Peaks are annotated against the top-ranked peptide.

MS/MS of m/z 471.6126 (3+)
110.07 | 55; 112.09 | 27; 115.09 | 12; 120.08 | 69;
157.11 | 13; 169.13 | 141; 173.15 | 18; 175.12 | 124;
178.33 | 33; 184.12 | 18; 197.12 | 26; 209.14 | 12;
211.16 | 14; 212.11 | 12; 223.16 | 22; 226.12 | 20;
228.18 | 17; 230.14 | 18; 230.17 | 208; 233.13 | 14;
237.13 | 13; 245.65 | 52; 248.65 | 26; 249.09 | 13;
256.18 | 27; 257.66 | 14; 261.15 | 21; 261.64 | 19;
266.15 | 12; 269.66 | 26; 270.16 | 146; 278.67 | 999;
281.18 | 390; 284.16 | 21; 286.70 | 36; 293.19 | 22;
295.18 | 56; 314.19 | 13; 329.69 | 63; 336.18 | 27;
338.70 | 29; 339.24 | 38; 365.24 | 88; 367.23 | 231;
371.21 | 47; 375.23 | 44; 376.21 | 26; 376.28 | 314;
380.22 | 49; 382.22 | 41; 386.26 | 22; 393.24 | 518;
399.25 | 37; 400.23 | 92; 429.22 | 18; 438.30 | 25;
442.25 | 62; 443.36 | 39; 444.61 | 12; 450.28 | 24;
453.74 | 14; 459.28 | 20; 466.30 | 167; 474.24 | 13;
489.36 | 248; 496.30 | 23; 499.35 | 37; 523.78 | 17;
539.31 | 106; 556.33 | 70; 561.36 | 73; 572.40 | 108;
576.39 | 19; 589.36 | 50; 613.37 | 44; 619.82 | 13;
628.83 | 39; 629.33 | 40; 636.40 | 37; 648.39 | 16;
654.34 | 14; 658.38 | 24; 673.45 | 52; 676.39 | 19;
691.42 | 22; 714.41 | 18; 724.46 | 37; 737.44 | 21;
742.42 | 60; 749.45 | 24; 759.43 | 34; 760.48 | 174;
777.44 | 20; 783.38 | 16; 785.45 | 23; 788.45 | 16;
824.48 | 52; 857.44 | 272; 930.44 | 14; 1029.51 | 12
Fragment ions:
y1+ +K[+229.1629]	376.28
y2+ +I	489.36
y3+ +M[+15.9949]	636.40
y4+ +T	737.44
y5+ +S	824.48
b2+ +RV	256.18
b3+ +H	393.24
b3++	197.12
b4++ +P	245.65
b5+ +V	589.36
b5++	295.18
b6+ +S	676.39
b6++	338.70
b7+ +T	777.44
y3-CH4SO+	572.40
y4-CH4SO+	673.45
y5-CH4SO+	760.48
b2-NH3++	120.08
b3-H2O+	375.23
b3-NH3+	376.21
b4-NH3++	237.13
b6-H2O+	658.38
b6-H2O++	329.69
b7-H2O+	759.43
b7-H2O++	380.22
b8-H2O++	453.74
a2+	228.18
a3+	365.24
a5+	561.36
a6+	648.39
a7+	749.45
precursor-CH4SO+++	450.28
int. PVS-H2O	266.15
int. PVS	284.16
immonium H	110.07
immonium R-NH3	112.09
tag ion	230.17
Peptide: RVHPVSTM[+15.9949]IK[+229.1629]
ID confidence: secure, 99%
Mods: oxidation on M8 and a TMT 6/10/11-plex tag on K10 | Elemental formula: C59[13C]4H110N17[15N]O16S | Explained intensity: 40% | Bonds covered: 8 of 9 | Measured neutral mass: 1411.816 Da | Residues the ladder does not order: R1-V2

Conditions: Sample origin: Homo sapiens. Conditions of this sample: material: cultured cells. Enzyme used for proteolysis: trypsin. For these measurements the instrument was Orbitrap Fusion Lumos and fragmentation was done by HCD.